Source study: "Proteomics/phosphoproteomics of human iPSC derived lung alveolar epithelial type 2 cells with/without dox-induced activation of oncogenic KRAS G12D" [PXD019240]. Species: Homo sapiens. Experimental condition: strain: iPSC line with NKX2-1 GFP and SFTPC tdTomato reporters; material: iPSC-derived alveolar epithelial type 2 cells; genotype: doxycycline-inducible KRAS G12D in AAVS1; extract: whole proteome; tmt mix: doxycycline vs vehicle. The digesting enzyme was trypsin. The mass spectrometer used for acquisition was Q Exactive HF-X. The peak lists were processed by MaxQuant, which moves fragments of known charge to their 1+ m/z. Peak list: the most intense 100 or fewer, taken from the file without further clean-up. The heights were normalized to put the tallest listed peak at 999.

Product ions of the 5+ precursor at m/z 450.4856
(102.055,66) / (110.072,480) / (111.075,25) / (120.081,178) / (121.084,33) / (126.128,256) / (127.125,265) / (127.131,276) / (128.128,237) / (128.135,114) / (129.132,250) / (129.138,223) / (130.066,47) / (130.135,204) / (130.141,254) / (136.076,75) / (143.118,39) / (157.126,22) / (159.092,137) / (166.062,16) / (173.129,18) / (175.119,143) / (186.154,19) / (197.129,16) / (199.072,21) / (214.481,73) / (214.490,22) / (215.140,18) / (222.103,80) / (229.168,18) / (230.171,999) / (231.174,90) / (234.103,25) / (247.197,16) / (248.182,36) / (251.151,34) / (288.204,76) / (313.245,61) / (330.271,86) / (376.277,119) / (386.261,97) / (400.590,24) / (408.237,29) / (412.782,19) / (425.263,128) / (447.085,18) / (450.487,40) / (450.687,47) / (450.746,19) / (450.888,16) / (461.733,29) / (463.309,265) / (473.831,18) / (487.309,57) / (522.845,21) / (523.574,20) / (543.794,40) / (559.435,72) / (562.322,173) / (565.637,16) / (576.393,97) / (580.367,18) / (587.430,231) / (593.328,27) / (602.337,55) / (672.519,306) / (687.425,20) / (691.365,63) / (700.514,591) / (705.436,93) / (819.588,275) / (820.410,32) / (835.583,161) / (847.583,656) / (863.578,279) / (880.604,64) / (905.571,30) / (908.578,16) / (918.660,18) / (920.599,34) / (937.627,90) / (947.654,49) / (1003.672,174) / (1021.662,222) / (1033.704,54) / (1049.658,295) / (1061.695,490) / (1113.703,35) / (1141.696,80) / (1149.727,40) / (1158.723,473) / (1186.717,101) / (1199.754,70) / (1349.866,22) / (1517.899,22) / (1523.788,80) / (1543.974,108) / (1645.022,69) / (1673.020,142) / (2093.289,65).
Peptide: [+229.1629]-IK[+229.1629]YWHK[+229.1629]EISK[+229.1629]
Match probability: 99%
Other candidates: nothing close
Elemental formula: C96[13C]16H178N20[15N]4O23
Theoretical neutral mass: 2247.3915 Da
Mass error: +0.1 ppm
Bonds covered: 8 of 9
Organism: Homo sapiens
Precursor neutral mass: 2247.392 Da
Order not shown by the fragments: I1-K2
Fragment annotation: 230.171 [intact tag], 700.514 [b2], 110.072 [imm(H)], 1158.723 [a5], 672.519 [a2], 1049.658 [b4], 863.578 [b3], 127.131 [reporter], 127.125 [reporter], 463.309 [y2], 126.128 [reporter], 130.141 [reporter], 129.132 [reporter], 128.128 [reporter], 129.138 [reporter], 1021.662 [a4], 130.135 [reporter], 835.583 [a3], 1673.020 [b7], 159.092 [imm(W)], 376.277 [y1], 128.135 [reporter], 1543.974 [b6], 1186.717 [b5], 576.393 [y3], 705.436 [y4], 231.174 [intact tag 13C], 136.076 [imm(Y)], 1199.754 [y6], 1645.022 [a7], 102.055 [imm(E)], 450.687 [precursor^5+ 13C], 450.487 [precursor^5+], 111.075 [imm(H) 13C], 400.590 [y6^3+], 522.845 [y5-H2O^2+], 687.425 [y4-H2O], 447.085 [precursor-NH3^5+], 450.888 [precursor^5+ 13C2]